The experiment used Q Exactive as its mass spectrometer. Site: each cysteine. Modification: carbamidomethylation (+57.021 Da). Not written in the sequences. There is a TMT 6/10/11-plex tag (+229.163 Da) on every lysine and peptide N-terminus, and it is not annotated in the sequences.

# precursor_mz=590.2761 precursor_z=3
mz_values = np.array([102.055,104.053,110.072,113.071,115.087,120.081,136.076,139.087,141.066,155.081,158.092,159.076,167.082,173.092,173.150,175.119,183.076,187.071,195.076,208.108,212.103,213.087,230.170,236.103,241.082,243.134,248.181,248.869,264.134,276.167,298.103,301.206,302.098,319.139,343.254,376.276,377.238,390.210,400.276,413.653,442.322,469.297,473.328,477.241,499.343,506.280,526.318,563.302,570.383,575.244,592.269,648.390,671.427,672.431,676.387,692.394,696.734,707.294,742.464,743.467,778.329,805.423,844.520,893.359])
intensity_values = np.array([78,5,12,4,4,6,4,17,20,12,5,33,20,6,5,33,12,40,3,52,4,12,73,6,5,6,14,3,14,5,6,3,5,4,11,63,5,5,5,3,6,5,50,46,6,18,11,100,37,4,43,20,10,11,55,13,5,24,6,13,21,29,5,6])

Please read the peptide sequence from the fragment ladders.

At charge 3+, a precursor m/z of 590.2761 gives a neutral mass of 1767.806 Da.

Start at 19.018 (water plus a proton) and follow the y series from the C-terminus:
y1 175.119: +156.101 = R
y2 276.167: +101.048 = T
y3 390.210: +114.043 = N
y4 477.241: +87.031 = S
y5 592.269: +115.028 = D
y6 707.294: +115.025 = D
y7 778.329: +71.035 = A
y8 893.359: +115.030 = D
Step from the last y ion to MH+: 875.45 = an unassigned stretch

The b series goes from the N-terminus, and its starting value is a proton (1.007):
b1 377.238: +376.231 = F with the terminal +229.16
b2 506.280: +129.042 = E
b3 563.302: +57.022 = G
b4 676.387: +113.085 = L/I
b5 805.423: +129.036 = E

b 805.423 plus y 893.359 differs from the neutral mass plus two protons by 71.04 = A

FEGLEADADDSNTR matches; calculated mass 1767.811 Da. The ladders do not distinguish L from I.

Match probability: 0.99
Annotated peaks: 102.055 is E immonium; 120.081 is F immonium; 158.092 is y1-NH3; 175.119 is y1; 230.170 is tag ion; 276.167 is y2; 302.098 is internal DAD; 377.238 is b1; 390.210 is y3; 477.241 is y4; 506.280 is b2; 563.302 is b3; 575.244 is y5-NH3; 592.269 is y5; 648.390 is a4; 676.387 is b4; 707.294 is y6; 778.329 is y7; 805.423 is b5; 893.359 is y8